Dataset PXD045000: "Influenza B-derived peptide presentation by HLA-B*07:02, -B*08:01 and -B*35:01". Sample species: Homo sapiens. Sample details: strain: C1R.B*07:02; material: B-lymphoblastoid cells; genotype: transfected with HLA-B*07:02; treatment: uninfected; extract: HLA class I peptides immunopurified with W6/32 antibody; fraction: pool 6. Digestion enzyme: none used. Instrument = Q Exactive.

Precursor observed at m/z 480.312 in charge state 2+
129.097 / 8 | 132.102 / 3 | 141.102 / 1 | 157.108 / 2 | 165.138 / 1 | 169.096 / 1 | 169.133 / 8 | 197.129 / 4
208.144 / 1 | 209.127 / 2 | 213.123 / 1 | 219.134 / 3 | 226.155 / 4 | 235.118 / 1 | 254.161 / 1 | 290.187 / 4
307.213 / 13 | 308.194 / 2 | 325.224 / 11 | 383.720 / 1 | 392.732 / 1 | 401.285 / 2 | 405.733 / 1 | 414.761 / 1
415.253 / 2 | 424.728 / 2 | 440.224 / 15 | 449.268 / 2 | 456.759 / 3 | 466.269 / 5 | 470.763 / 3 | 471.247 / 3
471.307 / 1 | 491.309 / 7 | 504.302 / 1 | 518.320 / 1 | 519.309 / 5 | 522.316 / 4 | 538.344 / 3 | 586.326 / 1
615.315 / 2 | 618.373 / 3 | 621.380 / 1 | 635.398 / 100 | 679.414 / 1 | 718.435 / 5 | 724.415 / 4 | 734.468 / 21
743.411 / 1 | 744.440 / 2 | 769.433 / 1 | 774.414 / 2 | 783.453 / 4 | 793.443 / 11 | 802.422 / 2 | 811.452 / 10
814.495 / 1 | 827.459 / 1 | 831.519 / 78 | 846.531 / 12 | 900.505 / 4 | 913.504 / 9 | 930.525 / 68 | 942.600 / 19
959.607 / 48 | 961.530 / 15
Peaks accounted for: y1 +L at 132.102, y3 +LR at 401.285, y4 +H at 538.344, y5 +P at 635.398, y6 +V at 734.468, y7 +P at 831.519, b2 +KP at 226.155, b3 +V at 325.224, b7(2+) at 414.761, y5-NH3 at 618.373, y7-NH3 at 814.495, b2-H2O at 208.144, b2-NH3 at 209.127, b3-H2O at 307.213, b3-NH3 at 308.194, precursor-H2O(2+) at 471.307, internal PV-CO at 169.133, internal PV at 197.129, internal PH at 235.118, internal PHLR at 504.302
Proposed peptide: KPVPHLRL
Confidence: secure, 98%
Modified residues: none
Chemical formula: C45H78N14O9
Theoretical neutral mass: 958.6076 Da
Protein: Cyclin-dependent kinase 2 (CDK2, P24941)
Position in protein: 291-298
Organism: Homo sapiens
Precursor neutral mass: 958.609 Da
Order not shown by the fragments: L6-R7